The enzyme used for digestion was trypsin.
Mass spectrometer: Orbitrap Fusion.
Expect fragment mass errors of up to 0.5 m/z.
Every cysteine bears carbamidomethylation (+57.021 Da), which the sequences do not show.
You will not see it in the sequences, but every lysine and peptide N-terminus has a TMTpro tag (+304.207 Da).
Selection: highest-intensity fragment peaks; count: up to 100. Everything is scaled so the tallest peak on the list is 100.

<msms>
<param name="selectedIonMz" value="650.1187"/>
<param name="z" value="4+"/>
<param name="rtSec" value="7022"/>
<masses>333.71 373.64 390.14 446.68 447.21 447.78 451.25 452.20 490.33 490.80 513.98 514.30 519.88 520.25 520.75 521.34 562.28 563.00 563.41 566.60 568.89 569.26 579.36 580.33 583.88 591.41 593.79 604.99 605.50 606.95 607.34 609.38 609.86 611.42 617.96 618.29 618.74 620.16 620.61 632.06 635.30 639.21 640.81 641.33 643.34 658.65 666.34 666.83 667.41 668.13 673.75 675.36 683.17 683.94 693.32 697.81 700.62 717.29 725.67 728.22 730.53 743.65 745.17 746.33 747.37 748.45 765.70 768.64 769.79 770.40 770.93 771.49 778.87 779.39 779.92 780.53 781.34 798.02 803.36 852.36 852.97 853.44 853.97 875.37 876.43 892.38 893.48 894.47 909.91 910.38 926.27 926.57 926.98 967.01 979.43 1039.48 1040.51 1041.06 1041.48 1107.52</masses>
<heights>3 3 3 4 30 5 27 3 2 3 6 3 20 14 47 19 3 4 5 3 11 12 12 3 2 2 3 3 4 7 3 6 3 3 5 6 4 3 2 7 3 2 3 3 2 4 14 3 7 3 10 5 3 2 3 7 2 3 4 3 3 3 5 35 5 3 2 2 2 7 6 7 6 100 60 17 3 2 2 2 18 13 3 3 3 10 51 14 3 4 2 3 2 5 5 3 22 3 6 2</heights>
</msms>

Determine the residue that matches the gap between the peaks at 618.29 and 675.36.
The gap equals 57.07 and corresponds to glycine (G), which has a residue mass of 57.02.

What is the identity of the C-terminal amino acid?
The residue is lysine (K).

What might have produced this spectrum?
VVDGAFFPNEPLDLLSQK
Certainty: 0.99

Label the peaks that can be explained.
447.21 [b6++ or y5++]; 451.25 [y1]; 452.20 [y1 iso1]; 520.75 [b7++]; 569.26 [b8++]; 579.36 [y2]; 580.33 [y2 iso1]; 618.29 [b3]; 666.34 [y3]; 673.75 [y9++]; 675.36 [b4]; 746.33 [b5]; 747.37 [b5 iso1]; 779.39 [y4]; 779.92 [y11++]; 852.97 [y12++]; 892.38 [y5]; 893.48 [b6]; 894.47 [b6 iso1]; 1040.51 [b7]

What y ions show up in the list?
y1, y2, y3, y4, y5, y9, y11 and y12.